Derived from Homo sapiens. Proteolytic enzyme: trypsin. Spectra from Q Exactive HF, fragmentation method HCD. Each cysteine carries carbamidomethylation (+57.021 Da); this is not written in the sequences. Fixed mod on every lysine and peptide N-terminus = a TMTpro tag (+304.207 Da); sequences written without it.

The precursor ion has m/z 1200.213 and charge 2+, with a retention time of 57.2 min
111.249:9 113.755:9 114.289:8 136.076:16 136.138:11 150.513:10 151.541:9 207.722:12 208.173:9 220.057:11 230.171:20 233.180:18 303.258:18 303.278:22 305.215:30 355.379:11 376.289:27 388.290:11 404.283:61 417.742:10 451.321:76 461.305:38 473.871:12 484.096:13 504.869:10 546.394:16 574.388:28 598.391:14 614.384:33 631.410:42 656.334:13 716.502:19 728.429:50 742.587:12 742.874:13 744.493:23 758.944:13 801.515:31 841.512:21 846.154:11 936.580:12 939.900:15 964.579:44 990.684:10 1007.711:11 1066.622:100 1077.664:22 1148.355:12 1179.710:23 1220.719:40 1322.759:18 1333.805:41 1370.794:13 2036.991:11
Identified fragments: [(451.32, "y1"), (614.38, "y2"), (728.43, "y3"), (841.51, "y4"), (1066.62, "y6"), (1179.71, "y7"), (1322.76, "y8"), (404.28, "b1"), (461.31, "b2"), (574.39, "b3"), (631.41, "b4"), (744.49, "b5"), (801.52, "b6"), (964.58, "b7"), (1077.66, "b8"), (1220.72, "b9"), (1333.81, "b10"), (376.29, "a1"), (546.39, "a3"), (716.50, "a5"), (936.58, "a7"), (136.08, "immonium Y"), (305.22, "tag ion")]
Suggested sequence: VGLGLGYLE[Methyl]LPQINYK (fairly high)
Modified residues: methylation on E9
Molecular formula: C101[13C]14H185N21[15N]4O29
Calculated monoisotopic mass: 2398.4121 Da
Explained intensity: 68%
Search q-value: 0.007
Source protein: Protein flightless-1 homolog (FLII, Q13045)
Protein positions: 731-746
Taxon: Homo sapiens
Measured neutral mass: 2398.411 Da
Residues whose order the peaks leave open: P11-Q12